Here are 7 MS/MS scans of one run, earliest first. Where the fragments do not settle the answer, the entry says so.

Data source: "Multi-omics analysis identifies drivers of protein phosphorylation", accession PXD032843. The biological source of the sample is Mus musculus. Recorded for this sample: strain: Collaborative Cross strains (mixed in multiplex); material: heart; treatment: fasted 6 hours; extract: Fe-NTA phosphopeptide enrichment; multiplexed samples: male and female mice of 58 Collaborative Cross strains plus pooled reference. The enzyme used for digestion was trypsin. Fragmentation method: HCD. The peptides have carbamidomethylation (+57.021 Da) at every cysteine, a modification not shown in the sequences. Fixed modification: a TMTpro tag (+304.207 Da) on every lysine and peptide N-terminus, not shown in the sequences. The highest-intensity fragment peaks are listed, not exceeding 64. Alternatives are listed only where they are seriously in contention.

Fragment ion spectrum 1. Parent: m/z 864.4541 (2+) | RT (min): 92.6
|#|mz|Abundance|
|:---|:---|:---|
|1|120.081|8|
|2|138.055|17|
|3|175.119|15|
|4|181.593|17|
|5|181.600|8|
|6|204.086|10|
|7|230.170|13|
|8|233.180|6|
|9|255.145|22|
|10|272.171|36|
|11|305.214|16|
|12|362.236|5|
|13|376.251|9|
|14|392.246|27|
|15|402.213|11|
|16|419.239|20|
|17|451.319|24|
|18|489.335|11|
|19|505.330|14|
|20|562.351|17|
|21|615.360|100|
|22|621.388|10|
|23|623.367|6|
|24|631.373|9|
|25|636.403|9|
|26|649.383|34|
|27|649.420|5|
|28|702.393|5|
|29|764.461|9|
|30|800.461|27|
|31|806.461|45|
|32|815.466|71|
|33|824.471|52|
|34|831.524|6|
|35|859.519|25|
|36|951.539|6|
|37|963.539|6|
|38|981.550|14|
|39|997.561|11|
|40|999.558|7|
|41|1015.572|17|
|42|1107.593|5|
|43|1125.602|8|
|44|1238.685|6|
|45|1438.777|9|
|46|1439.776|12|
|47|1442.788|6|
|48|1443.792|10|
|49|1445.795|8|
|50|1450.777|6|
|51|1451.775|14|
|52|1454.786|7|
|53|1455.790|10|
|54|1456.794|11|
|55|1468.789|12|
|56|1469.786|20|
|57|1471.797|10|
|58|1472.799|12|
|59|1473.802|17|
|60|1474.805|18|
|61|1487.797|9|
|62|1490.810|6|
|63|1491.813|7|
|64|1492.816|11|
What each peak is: y5 615.360 | prec-H3PO4++ 815.466 | y2 272.171 | b4 649.383 | b1 392.246 | b6 859.519 | y2-NH3 255.145 | y3 419.239 | b8-H3PO4 1015.572 | b3 562.351 | whole tag 305.214 | y1 175.119 | b2 505.330 | y9-H3PO4 981.550 | y3-NH3 402.213 | a4 621.388 | b4-H2O 631.373 | y11-H3PO4 1125.602 | immonium F 120.081 | y12-H3PO4 1238.685 | a6 831.524 | y6 702.393
Best candidate: SLGSPLS[Phospho]SPVFPR (confidence 55%) / SLGSPLSS[Phospho]PVFPR (confidence 40%)
The site of the modification is ambiguous.

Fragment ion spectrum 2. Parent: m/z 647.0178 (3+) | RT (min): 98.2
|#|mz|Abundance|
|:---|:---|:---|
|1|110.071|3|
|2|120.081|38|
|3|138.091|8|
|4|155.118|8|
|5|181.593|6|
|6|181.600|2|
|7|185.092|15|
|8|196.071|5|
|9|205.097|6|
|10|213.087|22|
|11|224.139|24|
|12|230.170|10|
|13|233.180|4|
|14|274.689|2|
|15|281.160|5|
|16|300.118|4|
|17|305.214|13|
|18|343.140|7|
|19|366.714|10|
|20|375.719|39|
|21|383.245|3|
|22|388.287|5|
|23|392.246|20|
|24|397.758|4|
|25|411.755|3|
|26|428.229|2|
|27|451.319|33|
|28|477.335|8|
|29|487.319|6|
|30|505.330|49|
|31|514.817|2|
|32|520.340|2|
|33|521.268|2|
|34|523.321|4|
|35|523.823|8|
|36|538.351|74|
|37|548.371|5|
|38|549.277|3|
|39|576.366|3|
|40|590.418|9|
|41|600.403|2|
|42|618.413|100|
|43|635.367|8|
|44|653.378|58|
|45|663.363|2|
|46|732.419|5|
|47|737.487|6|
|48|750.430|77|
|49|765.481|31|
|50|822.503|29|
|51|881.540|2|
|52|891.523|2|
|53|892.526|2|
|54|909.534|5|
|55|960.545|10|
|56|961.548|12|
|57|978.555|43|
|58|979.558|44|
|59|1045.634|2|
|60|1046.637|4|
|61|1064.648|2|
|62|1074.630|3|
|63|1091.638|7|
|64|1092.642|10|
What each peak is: b3 618.413 | y4 750.430 | y2 538.351 | y3 653.378 | b2 505.330 | b7-H3PO4 isotope 979.558 | b7-H3PO4 978.555 | y4++ 375.719 | immonium F 120.081 | y1 451.319 | b4 765.481 | b5 822.503 | int PD 213.087 | b1 392.246 | int PD-CO 185.092 | whole tag 305.214 | y4-H2O++ 366.714 | b8-H3PO4 isotope 1092.642 | a3 590.418 | y3-H2O 635.367 | a2 477.335 | b8-H3PO4 1091.638 | int FG 205.097 | a4 737.487 | b2-H2O 487.319 | b6 909.534 | y4-H2O 732.419 | int PDS 300.118 | y2-H2O 520.340 | b3-H2O 600.403 | a6 881.540 | b6-H2O isotope 892.526 | b6-H2O 891.523
Best candidate: SLLFGSS[Phospho]IPDSK (confidence 90%) / SLLFGS[Phospho]SIPDSK (confidence 5%)
The site of the modification is ambiguous.
Chemical formula: C72[13C]14H142N15[15N]4O28P
Explained intensity: 82%
Cleavages seen: 10 of 11
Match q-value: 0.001
Specificity: one end was not made by the enzyme
Stretches of unproven order: S7-I8

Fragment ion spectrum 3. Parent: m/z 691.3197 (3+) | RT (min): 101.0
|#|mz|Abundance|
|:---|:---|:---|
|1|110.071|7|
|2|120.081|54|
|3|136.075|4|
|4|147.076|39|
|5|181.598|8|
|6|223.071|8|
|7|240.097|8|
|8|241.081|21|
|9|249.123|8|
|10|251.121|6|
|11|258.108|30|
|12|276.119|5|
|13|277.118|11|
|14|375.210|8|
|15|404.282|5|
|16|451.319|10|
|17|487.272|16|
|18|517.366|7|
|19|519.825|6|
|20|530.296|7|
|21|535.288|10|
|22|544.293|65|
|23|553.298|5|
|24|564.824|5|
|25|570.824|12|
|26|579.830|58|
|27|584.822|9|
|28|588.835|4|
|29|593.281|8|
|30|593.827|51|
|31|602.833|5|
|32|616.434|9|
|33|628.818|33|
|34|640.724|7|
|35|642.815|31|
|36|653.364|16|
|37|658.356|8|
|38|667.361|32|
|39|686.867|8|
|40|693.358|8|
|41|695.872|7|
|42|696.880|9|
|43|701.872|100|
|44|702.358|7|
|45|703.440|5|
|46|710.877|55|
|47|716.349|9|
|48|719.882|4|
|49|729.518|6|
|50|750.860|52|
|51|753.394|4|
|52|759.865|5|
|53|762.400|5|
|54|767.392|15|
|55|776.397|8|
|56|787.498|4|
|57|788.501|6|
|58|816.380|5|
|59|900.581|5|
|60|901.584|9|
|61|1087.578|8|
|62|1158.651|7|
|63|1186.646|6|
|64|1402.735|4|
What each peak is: b8-H3PO4++ 544.293 | b11-H3PO4++ 710.877 | immonium F 120.081 | b11-H2O++ 750.860 | b9-H3PO4++ 593.827 | y1 147.076 | b10-H3PO4++ 667.361 | b9++ 642.815 | y2-H2O 258.108 | b7-H3PO4++ 487.272 | int FE 277.118 | b10++ 716.349 | b12-H3PO4++ 776.397 | b8-H3PO4 1087.578 | b8++ 593.281 | int FE-CO 249.123 | b9-H3PO4 1186.646 | b12-H2O++ 816.380 | y2 276.119 | b3 703.440 | b11++ 759.865
Best candidate: RIEGGSS[Phospho]NVFSMFEQ (confidence 55%) / RIEGGS[Phospho]SNVFSMFEQ (confidence 45%)
The site of the modification is ambiguous.

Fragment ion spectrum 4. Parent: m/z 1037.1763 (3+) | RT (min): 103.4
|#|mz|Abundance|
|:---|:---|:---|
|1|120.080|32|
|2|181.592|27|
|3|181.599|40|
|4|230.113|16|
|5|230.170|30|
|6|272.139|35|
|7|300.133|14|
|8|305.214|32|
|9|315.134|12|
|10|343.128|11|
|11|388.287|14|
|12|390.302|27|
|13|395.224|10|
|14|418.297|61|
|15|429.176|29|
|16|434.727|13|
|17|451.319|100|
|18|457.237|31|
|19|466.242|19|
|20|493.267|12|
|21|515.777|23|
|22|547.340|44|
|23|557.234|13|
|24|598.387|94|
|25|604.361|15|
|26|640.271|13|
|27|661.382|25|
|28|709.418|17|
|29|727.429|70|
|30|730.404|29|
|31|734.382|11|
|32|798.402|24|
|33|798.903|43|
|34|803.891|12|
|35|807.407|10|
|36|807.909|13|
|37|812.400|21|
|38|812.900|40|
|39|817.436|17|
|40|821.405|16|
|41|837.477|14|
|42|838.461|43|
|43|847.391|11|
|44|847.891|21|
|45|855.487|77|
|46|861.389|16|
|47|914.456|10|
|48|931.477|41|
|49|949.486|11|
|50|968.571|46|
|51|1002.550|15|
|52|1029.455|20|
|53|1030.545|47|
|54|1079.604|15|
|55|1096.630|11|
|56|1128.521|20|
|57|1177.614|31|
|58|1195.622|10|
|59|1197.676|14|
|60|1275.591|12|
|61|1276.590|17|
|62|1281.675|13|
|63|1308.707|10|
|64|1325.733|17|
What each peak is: y1 451.319 | y2 598.387 | y3 727.429 | b1 418.297 | b5 1030.545 | immonium F 120.080 | whole tag 305.214 | a1 390.302 | b5++ 515.777 | y3-H2O 709.418 | a5 1002.550
Best candidate: LY[Phospho]RGRTQEETDDPS[Phospho]VIGEFK via the M+1 peak (confidence 25%) / LY[Phospho]RGRTQEET[Phospho]DDPSVIGEFK via the M+1 peak (confidence 10%)
The site of the modification is ambiguous.

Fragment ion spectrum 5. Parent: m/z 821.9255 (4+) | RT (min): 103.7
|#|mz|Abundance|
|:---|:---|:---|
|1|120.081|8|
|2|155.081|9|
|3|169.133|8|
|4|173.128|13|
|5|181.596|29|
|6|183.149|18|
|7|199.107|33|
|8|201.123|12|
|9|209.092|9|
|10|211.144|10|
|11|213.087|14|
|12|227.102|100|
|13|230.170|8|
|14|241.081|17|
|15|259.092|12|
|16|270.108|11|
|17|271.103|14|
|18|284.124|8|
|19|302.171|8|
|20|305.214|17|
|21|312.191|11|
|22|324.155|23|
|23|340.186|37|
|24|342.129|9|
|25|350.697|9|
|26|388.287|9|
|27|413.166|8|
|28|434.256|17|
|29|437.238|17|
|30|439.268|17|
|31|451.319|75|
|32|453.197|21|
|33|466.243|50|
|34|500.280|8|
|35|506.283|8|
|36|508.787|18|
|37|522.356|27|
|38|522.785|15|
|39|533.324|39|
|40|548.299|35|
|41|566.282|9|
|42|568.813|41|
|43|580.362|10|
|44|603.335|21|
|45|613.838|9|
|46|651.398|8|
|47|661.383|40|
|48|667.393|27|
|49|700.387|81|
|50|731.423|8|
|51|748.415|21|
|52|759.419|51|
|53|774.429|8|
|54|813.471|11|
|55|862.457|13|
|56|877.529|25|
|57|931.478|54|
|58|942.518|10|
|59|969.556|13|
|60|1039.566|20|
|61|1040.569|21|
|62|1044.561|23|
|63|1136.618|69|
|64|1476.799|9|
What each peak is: y6 700.387 | y10 1136.618 | b6-H3PO4 931.478 | y10++ 568.813 | b3 661.383 | int PEI 340.186 | b2 548.299 | int PEP 324.155 | b7-H3PO4 1044.561 | y5 603.335 | y9 isotope 1040.569 | b4 748.415 | int PEPE 453.197 | y9 1039.566 | whole tag 305.214 | int PEIP 437.238 | b5 862.457 | y7 813.471 | y8 942.518 | y6++ 350.697 | int PEPEI 566.282 | y5++ 302.171 | y4 506.283
Best candidate: NELSNS[Phospho]ILSLQPEPEIPPELPPPRPH (confidence 95%)
Chemical formula: C138[13C]7H232N35[15N]2O47P
Explained intensity: 43%
Cleavages seen: 11 of 25
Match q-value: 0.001
Specificity: one end was not made by the enzyme
Stretches of unproven order: N1-E2, S6-I16, P23-H26

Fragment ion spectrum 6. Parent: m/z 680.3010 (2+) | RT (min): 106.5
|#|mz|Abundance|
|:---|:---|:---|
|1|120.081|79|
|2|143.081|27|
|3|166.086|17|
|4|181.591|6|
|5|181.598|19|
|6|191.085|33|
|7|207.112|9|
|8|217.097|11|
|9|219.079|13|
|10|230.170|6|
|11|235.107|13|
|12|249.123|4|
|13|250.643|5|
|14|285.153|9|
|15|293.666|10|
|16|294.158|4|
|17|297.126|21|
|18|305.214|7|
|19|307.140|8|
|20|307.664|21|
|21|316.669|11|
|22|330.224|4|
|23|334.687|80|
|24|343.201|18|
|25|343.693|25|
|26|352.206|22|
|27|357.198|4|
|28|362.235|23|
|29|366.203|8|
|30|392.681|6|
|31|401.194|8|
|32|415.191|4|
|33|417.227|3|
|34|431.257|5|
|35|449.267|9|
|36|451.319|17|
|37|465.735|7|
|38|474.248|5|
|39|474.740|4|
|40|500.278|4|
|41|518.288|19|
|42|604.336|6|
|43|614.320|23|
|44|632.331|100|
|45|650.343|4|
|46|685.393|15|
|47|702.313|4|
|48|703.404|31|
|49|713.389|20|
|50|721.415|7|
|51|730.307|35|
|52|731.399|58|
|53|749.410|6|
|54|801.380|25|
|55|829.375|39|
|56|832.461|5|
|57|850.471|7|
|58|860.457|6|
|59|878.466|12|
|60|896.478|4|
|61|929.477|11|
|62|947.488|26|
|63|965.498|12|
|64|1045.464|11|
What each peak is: b4-H3PO4 632.331 | immonium F 120.081 | b5-H3PO4 731.399 | b5 829.375 | b4 730.307 | int SM-CO 191.085 | a5 801.380 | b1 362.235 | y2 297.126 | b3-H3PO4 518.288 | y1 166.086 | int SM 219.079 | int FS 235.107 | b6-H3PO4 878.466 | b7-H3PO4 965.498 | int FS-H2O 217.097 | b7-H2O 1045.464 | b2 449.267 | int FS-CO 207.112 | whole tag 305.214 | b2-H2O 431.257 | a4 702.313
Best candidate: GSS[Phospho]NVFSMF (confidence 95%)
Chemical formula: C51[13C]7H88N11[15N]2O20PS
Explained intensity: 51%
Cleavages seen: 6 of 8
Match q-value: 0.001
Specificity: one end was not made by the enzyme
Stretches of unproven order: S3-N4, F6-S7

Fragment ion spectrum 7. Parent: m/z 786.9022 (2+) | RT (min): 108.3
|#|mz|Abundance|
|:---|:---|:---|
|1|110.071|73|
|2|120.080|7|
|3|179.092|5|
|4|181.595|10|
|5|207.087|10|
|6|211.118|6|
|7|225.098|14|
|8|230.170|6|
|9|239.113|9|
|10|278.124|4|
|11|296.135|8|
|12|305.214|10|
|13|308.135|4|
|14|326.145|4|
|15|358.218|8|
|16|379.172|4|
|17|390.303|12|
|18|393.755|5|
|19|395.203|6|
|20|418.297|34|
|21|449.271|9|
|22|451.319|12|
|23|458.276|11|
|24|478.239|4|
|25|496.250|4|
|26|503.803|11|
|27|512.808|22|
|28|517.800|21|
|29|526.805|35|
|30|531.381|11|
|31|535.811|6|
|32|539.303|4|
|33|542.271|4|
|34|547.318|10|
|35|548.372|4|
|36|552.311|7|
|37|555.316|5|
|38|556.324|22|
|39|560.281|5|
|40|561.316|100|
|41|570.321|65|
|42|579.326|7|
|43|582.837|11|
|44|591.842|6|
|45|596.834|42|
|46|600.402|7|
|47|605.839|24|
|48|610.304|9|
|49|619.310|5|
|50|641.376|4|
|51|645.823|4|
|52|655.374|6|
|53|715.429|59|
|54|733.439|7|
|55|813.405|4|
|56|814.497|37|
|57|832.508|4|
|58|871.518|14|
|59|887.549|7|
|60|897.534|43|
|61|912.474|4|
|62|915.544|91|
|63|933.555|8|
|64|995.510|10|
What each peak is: b6-H3PO4 915.544 | immonium H 110.071 | b8-H3PO4++ 570.321 | b4-H3PO4 715.429 | b5-H3PO4 814.497 | b7-H3PO4++ 526.805 | b1 418.297 | b9-H3PO4++ 605.839 | int HS 225.098 | a1 390.303 | b2 531.381 | whole tag 305.214 | b6-H2O 995.510 | int HS-H2O 207.087 | b8-H2O++ 610.304 | int TH 239.113 | int HSA 296.135 | b3-H3PO4 600.402 | immonium F 120.080 | int TH-CO 211.118 | b10-H3PO4++ 655.374 | int HSAV 395.203 | y5 560.281 | b8++ 619.310 | b5 912.474 | int THS 326.145 | b9-H2O++ 645.823 | b4 813.405 | int HSA-H2O 278.124 | int THS-H2O 308.135 | y5-H2O 542.271
Best candidate: ILS[Phospho]DVTHSAVF (confidence 99%)
Chemical formula: C62[13C]7H111N14[15N]2O23P
Explained intensity: 57%
Cleavages seen: 6 of 10
Specificity: one end was not made by the enzyme
Stretches of unproven order: S3-D4, H7-S8, A9-F11